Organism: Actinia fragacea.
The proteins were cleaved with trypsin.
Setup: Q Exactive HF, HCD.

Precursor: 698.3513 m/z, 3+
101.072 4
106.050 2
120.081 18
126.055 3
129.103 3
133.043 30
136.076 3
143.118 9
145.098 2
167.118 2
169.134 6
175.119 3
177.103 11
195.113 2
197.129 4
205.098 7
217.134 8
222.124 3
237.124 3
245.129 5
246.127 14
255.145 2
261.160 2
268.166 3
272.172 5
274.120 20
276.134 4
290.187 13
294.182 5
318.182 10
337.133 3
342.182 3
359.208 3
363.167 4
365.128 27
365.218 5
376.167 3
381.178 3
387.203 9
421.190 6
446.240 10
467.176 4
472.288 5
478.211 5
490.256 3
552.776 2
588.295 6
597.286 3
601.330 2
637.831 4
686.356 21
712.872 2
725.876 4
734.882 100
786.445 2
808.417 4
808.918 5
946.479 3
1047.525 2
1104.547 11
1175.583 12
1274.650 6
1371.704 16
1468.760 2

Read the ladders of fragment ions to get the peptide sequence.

The neutral mass calculated from the precursor m/z 698.3513 and charge 3+ is 2092.032 Da.

y-ion series, C-terminus onward, starting at 19.018 (water plus a proton):
y1 175.119: +156.101 = R
y2 272.172: +97.053 = P
y4 472.288: +200.116 = perhaps L/I + S, or T + V (order unknown)
y5 601.330: +129.042 = E
y6 786.445: +185.115 = K(+57.02)
y7 946.479: +160.034 = C(+57.02)
y8 1047.525: +101.046 = T
y9 1104.547: +57.022 = G
y10 1175.583: +71.036 = A
y11 1274.650: +99.067 = V
y12 1371.704: +97.054 = P
y13 1468.760: +97.056 = P
What is left from the last y ion to MH+: 624.28 = residues not identified by this step

Stepping through the b ions from the N-terminus, beginning from a proton (1.007):
b2 205.098: +204.091 = perhaps F + G (order unknown)
b3 365.128: +160.030 = C(+57.02)
b4 478.211: +113.083 = L/I

Joining the ladders at b 478.211 and y 1468.760: 147.08 = F

These steps get as far as {204.091}C(+57.02)LFPPVAGTC(+57.02)K(+57.02)E{200.116}PR, leaving the gaps open. L stands for leucine or isoleucine, which have the same mass.

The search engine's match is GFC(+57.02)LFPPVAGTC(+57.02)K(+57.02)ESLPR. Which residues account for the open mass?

The gap of 204.091 is GF, calculated 204.090.
The gap of 200.116 is SL, calculated 200.116.
The whole peptide comes to 2092.023 Da, against 2092.032 measured.

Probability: 90%
What each peak is:
- Imm-F, 120.081
- Imm-C(cam), 133.043
- internal PP-28, 167.118
- internal PV-28, 169.134
- y1, 175.119
- a2, 177.103
- internal PP, 195.113
- internal PV, 197.129
- b2, 205.098
- internal FP-28, 217.134
- internal FP, 245.129
- internal C(+57.02)L-28, 246.127
- y2-17, 255.145
- internal LF, 261.160
- internal PVA, 268.166
- y2, 272.172
- internal C(+57.02)L, 274.120
- internal PPV, 294.182
- a3, 337.133
- internal FPP, 342.182
- b3, 365.128
- internal PPVA, 365.218
- internal FC(+57.02)L, 421.190
- y4, 472.288
- b4, 478.211
- y9^2+, 552.776
- y10^2+, 588.295
- y5, 601.330
- y11^2+, 637.831
- y12^2+, 686.356
- y13-18^2+, 725.876
- y13^2+, 734.882
- y6, 786.445
- y14^2+, 808.417
- y14^2+ isotope, 808.918
- y7, 946.479
- y8, 1047.525
- y9, 1104.547
- y10, 1175.583
- y11, 1274.650
- y12, 1371.704
- y13, 1468.760